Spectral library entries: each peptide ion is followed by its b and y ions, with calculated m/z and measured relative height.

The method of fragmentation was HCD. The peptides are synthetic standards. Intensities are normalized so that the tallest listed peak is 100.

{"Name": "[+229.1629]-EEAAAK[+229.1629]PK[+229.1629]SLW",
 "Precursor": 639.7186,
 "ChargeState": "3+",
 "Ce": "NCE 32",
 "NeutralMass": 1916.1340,
 "mz": [359.213, 488.255, 529.816, 559.292, 608.895, 630.330, 644.413, 679.932, 701.367, 715.450, 762.471, 779.971, 800.487, 857.029, 859.524, 1058.625, 1287.819],
 "relInt": [23, 24, 70, 14, 17, 23, 15, 24, 20, 37, 7, 59, 7, 9, 100, 16, 6],
 "ion": ["b1", "b2", "b6(2+)", "b3", "y6(2+)", "b4", "y7(2+)", "y8(2+)", "b5", "y9(2+)", "y4", "y10(2+)", "b9(2+)", "b10(2+)", "y5", "b6", "y7"]}

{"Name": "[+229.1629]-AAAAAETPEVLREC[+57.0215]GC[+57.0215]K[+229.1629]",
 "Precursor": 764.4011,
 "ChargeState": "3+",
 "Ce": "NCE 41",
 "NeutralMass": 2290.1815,
 "mz": [301.207, 372.244, 376.276, 443.282, 514.319, 519.755, 536.306, 576.297, 585.356, 593.328, 625.831, 690.352, 705.401, 714.398, 738.879, 753.359, 789.402, 815.446, 853.924, 878.448, 882.401, 889.442, 924.961, 958.464, 960.479, 995.998, 1038.502, 1041.541, 1140.610, 1151.586, 1250.655, 1253.694, 1476.750, 1577.798, 1706.840, 1777.877, 1848.915],
 "relInt": [100, 91, 35, 86, 90, 4, 13, 4, 67, 27, 20, 1, 4, 73, 15, 28, 13, 47, 4, 1, 24, 5, 6, 1, 7, 9, 3, 14, 3, 2, 3, 1, 13, 3, 3, 5, 2],
 "ion": ["b1", "b2", "y1", "b3", "b4", "y6(2+)", "y2", "y7(2+)", "b5", "y3", "y8(2+)", "y9(2+)", "b12(2+)", "b6", "y10(2+)", "y4", "y11(2+)", "b7", "y12(2+)", "b15(2+)", "y5", "y13(2+)", "y14(2+)", "b16(2+)", "y15(2+)", "y16(2+)", "y6", "b9", "b10", "y7", "y8", "b11", "y10", "y11", "y12", "y13", "y14"]}

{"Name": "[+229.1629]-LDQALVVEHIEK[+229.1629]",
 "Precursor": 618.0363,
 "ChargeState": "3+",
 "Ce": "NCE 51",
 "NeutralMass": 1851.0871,
 "mz": [343.254, 376.276, 378.234, 458.281, 505.318, 586.340, 618.402, 657.377, 755.461, 770.461, 869.529, 884.504, 968.598, 1097.640],
 "relInt": [14, 25, 1, 65, 37, 81, 21, 100, 3, 51, 16, 1, 3, 1],
 "ion": ["b1", "y1", "y4(2+)", "b2", "y2", "b3", "y3", "b4", "y4", "b5", "b6", "y5", "b7", "b8"]}

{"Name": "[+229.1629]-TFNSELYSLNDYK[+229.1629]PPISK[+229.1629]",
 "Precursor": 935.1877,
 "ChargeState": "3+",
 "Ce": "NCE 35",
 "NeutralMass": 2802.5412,
 "mz": [331.218, 337.226, 376.276, 385.752, 463.308, 478.286, 564.381, 576.392, 592.329, 645.913, 673.445, 679.361, 703.426, 770.497, 808.404, 921.488, 942.038, 1017.533, 1084.551, 1127.755, 1171.583, 1237.173, 1284.667, 1398.710, 1513.737, 1676.801],
 "relInt": [13, 4, 29, 11, 21, 6, 6, 5, 9, 28, 20, 6, 4, 100, 21, 21, 4, 27, 14, 3, 9, 4, 5, 3, 18, 6],
 "ion": ["b1", "y4(2+)", "y1", "y5(2+)", "y2", "b2", "y6(2+)", "y3", "b3", "y7(2+)", "y4", "b4", "y8(2+)", "y5", "b5", "b6", "y12(2+)", "b13(2+)", "b7", "y6", "b8", "y17(2+)", "b9", "b10", "b11", "b12"]}

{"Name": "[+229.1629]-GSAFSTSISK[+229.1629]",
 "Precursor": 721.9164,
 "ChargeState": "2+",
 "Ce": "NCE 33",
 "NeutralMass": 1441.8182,
 "mz": [287.192, 374.224, 376.276, 445.261, 463.308, 576.392, 592.329, 663.424, 679.361, 764.472, 780.409, 851.504, 867.441, 980.525, 998.572, 1067.557, 1069.609, 1156.641],
 "relInt": [39, 53, 69, 70, 100, 25, 53, 35, 29, 22, 22, 33, 26, 16, 16, 10, 9, 6],
 "ion": ["b1", "b2", "y1", "b3", "y2", "y3", "b4", "y4", "b5", "y5", "b6", "y6", "b7", "b8", "y7", "b9", "y8", "y9"]}

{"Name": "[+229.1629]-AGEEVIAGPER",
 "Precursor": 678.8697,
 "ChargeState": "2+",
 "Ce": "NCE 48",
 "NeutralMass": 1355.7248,
 "mz": [175.119, 301.207, 304.162, 358.229, 401.214, 458.236, 487.271, 529.273, 616.314, 642.357, 715.382, 741.425, 828.466, 870.468, 899.504, 956.525, 999.511, 1056.532],
 "relInt": [95, 25, 4, 15, 11, 19, 39, 16, 100, 6, 46, 10, 11, 6, 4, 2, 1, 4],
 "ion": ["y1", "b1", "y2", "b2", "y3", "y4", "b3", "y5", "b4", "y6", "b5", "y7", "b6", "y8", "b7", "b8", "y9", "y10"]}

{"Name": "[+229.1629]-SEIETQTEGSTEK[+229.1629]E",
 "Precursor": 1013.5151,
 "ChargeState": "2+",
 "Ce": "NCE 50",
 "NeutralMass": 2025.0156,
 "mz": [317.202, 446.245, 505.318, 559.329, 634.361, 688.371, 789.419, 879.462, 917.478],
 "relInt": [48, 100, 9, 19, 2, 19, 4, 2, 1],
 "ion": ["b1", "b2", "y2", "b3", "y3", "b4", "b5", "y6", "b6"]}

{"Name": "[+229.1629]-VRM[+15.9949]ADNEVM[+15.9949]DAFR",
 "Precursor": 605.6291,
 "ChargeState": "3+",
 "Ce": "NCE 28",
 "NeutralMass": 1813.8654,
 "mz": [175.119, 393.224, 409.723, 466.745, 508.251, 531.266, 580.800, 655.287, 711.831, 747.350, 754.355, 997.441],
 "relInt": [31, 94, 100, 6, 12, 25, 19, 12, 38, 12, 6, 19],
 "ion": ["y1", "y3", "b5(2+)", "b6(2+)", "y4", "b7(2+)", "b8(2+)", "y5", "b10(2+)", "b11(2+)", "y6", "y8"]}

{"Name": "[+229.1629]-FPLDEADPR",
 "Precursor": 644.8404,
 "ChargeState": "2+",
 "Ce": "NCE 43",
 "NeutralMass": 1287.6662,
 "mz": [175.119, 272.172, 377.239, 474.291, 702.402, 831.445],
 "relInt": [45, 100, 15, 2, 4, 1],
 "ion": ["y1", "y2", "b1", "b2", "b4", "b5"]}

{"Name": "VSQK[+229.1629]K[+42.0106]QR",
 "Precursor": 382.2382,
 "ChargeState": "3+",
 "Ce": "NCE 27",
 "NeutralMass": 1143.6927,
 "mz": [175.119, 187.108, 303.178, 415.774, 473.283, 479.803, 523.319],
 "relInt": [6, 4, 4, 16, 8, 37, 100],
 "ion": ["y1", "b2", "y2", "y4(2+)", "y3", "y5(2+)", "y6(2+)"]}

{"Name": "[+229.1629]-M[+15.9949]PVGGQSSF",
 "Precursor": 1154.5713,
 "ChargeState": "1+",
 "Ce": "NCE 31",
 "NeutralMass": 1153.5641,
 "mz": [166.086, 253.118, 340.150, 377.206, 468.209, 474.258, 525.230, 573.327, 582.252, 630.348, 681.320, 687.370, 778.373, 815.428, 902.460, 989.492],
 "relInt": [1, 1, 2, 64, 2, 6, 1, 22, 6, 8, 3, 7, 100, 11, 7, 5],
 "ion": ["y1", "y2", "y3", "b1", "y4", "b2", "y5", "b3", "y6", "b4", "y7", "b5", "y8", "b6", "b7", "b8"]}

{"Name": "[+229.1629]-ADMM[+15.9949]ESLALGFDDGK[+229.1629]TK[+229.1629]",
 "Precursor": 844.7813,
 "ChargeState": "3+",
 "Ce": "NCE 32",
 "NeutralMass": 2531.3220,
 "mz": [301.207, 376.276, 416.234, 446.305, 477.323, 503.818, 547.275, 561.332, 634.866, 663.377, 694.310, 719.919, 755.438, 811.980, 855.496, 891.603, 910.385, 920.017, 1023.469, 1028.510, 1059.055, 1079.034, 1094.506, 1116.568, 1325.747],
 "relInt": [10, 10, 27, 100, 8, 44, 6, 5, 9, 20, 5, 9, 11, 7, 12, 6, 7, 5, 4, 4, 10, 4, 6, 4, 6],
 "ion": ["b1", "y1", "b2", "y4(2+)", "y2", "y5(2+)", "b3", "y6(2+)", "y7(2+)", "y8(2+)", "b4", "y9(2+)", "y10(2+)", "y11(2+)", "y12(2+)", "y4", "b6", "y13(2+)", "b7", "b15(2+)", "y15(2+)", "b16(2+)", "b8", "y16(2+)", "y8"]}

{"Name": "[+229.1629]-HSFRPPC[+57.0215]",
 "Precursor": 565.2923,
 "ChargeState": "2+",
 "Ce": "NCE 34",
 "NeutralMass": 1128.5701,
 "mz": [179.048, 276.101, 367.229, 373.154, 379.219, 427.745, 454.261, 476.272, 529.255, 601.330, 676.324, 757.431, 763.356],
 "relInt": [5, 34, 25, 100, 21, 4, 14, 6, 4, 11, 8, 13, 48],
 "ion": ["y1", "y2", "b1", "y3", "b4(2+)", "b5(2+)", "b2", "b6(2+)", "y4", "b3", "y5", "b4", "y6"]}